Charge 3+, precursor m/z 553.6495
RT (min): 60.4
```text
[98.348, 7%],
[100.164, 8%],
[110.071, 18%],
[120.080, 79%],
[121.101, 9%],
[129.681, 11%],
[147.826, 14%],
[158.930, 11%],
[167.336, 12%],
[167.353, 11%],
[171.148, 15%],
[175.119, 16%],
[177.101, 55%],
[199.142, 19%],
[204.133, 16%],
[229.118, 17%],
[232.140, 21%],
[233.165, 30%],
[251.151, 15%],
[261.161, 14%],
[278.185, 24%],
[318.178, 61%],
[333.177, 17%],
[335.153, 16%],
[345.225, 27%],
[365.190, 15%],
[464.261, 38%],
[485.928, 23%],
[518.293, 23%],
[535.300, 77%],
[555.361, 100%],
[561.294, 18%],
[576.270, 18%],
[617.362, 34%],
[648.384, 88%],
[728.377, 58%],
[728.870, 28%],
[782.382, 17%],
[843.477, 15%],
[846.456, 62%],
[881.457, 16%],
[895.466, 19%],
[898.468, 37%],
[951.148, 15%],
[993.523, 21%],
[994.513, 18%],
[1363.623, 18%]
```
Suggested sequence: HLNVAIIDNNPLLGR (near certain)
Mods: none
Chemical formula: C73H123N23O21
Precursor mass error: +0.2 ppm
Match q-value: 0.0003
Protein match: Ubiquinone biosynthesis monooxygenase COQ6, mitochondrial (COQ6, A0A5S9XFA2)
Species: Arabidopsis thaliana
Observed mass: 1657.927 Da
Residues whose order the peaks leave open: H1-L2, D8-N10, P11-L12
Assignments:
```text
[98.348, 7%] "none",
[100.164, 8%] "none",
[110.071, 18%] "imm H",
[120.080, 79%] "none",
[121.101, 9%] "none",
[129.681, 11%] "none",
[147.826, 14%] "none",
[158.930, 11%] "none",
[167.336, 12%] "none",
[167.353, 11%] "none",
[171.148, 15%] "none",
[175.119, 16%] "y1",
[177.101, 55%] "none",
[199.142, 19%] "none",
[204.133, 16%] "none",
[229.118, 17%] "none",
[232.140, 21%] "y2",
[233.165, 30%] "none",
[251.151, 15%] "b2",
[261.161, 14%] "none",
[278.185, 24%] "y5^2",
[318.178, 61%] "none",
[333.177, 17%] "none",
[335.153, 16%] "none",
[345.225, 27%] "y3",
[365.190, 15%] "b3",
[464.261, 38%] "b4",
[485.928, 23%] "none",
[518.293, 23%] "none",
[535.300, 77%] "b5",
[555.361, 100%] "y5",
[561.294, 18%] "none",
[576.270, 18%] "none",
[617.362, 34%] "none",
[648.384, 88%] "b6",
[728.377, 58%] "none",
[728.870, 28%] "none",
[782.382, 17%] "none",
[843.477, 15%] "none",
[846.456, 62%] "none",
[881.457, 16%] "y8-NH3",
[895.466, 19%] "none",
[898.468, 37%] "y8",
[951.148, 15%] "none",
[993.523, 21%] "none",
[994.513, 18%] "none",
[1363.623, 18%] "none"
```

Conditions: Organism: Arabidopsis thaliana. Conditions of this sample: material: seedlings; time: 1 week old; genotype: wild type; treatment: GFP-Trap pull-down; extract: GFP-Trap immunoprecipitate, on-bead digest. enzyme=trypsin. Fragmentation was carried out by HCD, with Orbitrap Eclipse as the instrument.